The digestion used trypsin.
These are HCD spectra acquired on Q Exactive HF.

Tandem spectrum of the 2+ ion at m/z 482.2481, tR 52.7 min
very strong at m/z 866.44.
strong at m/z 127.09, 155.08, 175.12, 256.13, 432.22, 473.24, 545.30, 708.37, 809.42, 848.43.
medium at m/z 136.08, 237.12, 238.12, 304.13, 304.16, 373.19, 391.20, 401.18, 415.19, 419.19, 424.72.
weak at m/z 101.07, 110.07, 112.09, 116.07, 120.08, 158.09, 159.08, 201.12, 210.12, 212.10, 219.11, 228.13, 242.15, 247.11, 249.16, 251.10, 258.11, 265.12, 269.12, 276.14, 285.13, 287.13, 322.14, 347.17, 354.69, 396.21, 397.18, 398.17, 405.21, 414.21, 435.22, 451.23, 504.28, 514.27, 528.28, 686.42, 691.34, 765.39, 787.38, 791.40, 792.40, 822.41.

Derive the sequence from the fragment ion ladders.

Precursor m/z 482.2481 at 2+ works out to 962.482 Da neutral mass.

y ladder from the C-terminus, baseline water + proton = 19.018:
y1 175.12: +156.10 = R
y2 304.16: +129.04 = E
y3 432.22: +128.06 = Q
y4 545.30: +113.08 = L/I
y5 708.37: +163.07 = Y
y6 809.42: +101.05 = T
y7 866.44: +57.02 = G
Last y ion to MH+: 97.05 = P

Stepping through the b ions from the N-terminus, beginning from a proton (1.007):
b2 155.08: +154.07 = a gap that could be G + P
b3 256.13: +101.05 = T
b4 419.19: +163.06 = Y

The matching sequence is PGTYIQER, which has a calculated mass of 962.482 Da. These steps cannot tell L from I.

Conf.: 0.99
Peak annotations:
ion	m/z
y(1)+	175.12
y(2)+	304.16
y(3)+	432.22
y(4)+	545.30
y(5)+	708.37
y(5)++	354.69
y(6)+	809.42
y(6)++	405.21
y(7)+	866.44
b(2)+	155.08
b(3)+	256.13
b(4)+	419.19
y(1)-NH3+	158.09
y(2)-NH3+	287.13
y(3)-H2O+	414.21
y(3)-NH3+	415.19
y(4)-NH3+	528.28
y(5)-NH3+	691.34
y(6)-H2O+	791.40
y(6)-NH3+	792.40
y(6)-H2O++	396.21
y(7)-H2O+	848.43
y(7)-H2O++	424.72
b(3)-H2O+	238.12
b(4)-H2O+	401.18
b(5)-H2O+	514.27
a(2)+	127.09
a(3)+	228.13
a(4)+	391.20
precursor-H2O++	473.24
internal GT	159.08
internal TY-CO	237.12
internal IQ	242.15
internal TY-H2O	247.11
internal QE	258.11
internal TY	265.12
internal GTY-H2O	304.13
internal GTY	322.14
internal GTYI	435.22
Q immonium	101.07
R-NH3 immonium	112.09
Y immonium	136.08